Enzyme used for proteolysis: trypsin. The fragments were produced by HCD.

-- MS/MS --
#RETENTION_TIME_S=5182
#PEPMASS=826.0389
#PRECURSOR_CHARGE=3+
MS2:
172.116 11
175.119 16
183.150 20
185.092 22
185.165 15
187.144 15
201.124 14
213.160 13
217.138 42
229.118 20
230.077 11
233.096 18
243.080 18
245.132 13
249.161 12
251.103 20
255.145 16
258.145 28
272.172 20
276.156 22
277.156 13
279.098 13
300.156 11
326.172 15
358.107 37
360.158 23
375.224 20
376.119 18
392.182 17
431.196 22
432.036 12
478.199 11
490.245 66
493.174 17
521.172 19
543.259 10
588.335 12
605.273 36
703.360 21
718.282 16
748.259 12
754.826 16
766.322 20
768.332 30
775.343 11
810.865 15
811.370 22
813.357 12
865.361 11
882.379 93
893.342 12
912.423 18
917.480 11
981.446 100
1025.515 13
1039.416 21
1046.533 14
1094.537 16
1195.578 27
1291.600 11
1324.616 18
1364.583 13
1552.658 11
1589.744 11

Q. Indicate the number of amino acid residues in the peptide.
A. A total of 22 residues.

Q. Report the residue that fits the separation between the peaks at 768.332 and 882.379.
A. The match is asparagine (N): gap 114.047, residue mass 114.043.

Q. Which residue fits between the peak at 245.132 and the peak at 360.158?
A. The separation is 115.026, consistent with aspartate (D) at residue mass 115.027.

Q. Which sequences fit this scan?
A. {"MIDAMGFGTDIETIVNYDSMPR": "90%"}

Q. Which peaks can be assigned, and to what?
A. 175.119 y1, 185.165 internal IV-CO, 201.124 internal ID-CO, 213.160 internal IV, 217.138 a2, 229.118 internal ID, 245.132 b2, 251.103 internal YD-CO, 255.145 y2-NH3, 272.172 y2, 279.098 internal YD, 300.156 internal IDA, 360.158 b3, 431.196 b4, 490.245 y4, 605.273 y5, 766.322 b7, 768.332 y6, 865.361 y7-NH3, 882.379 y7, 981.446 y8, 1039.416 b10, 1094.537 y9, 1195.578 y10, 1324.616 y11, 1364.583 b13-H2O

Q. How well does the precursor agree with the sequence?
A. Error in ppm: -6.9 (calculated m/z 826.0446).

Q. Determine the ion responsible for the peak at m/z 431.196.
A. The ion at m/z 431.196 is b4, corresponding to the first 4 residues (MIDA), charge 1+.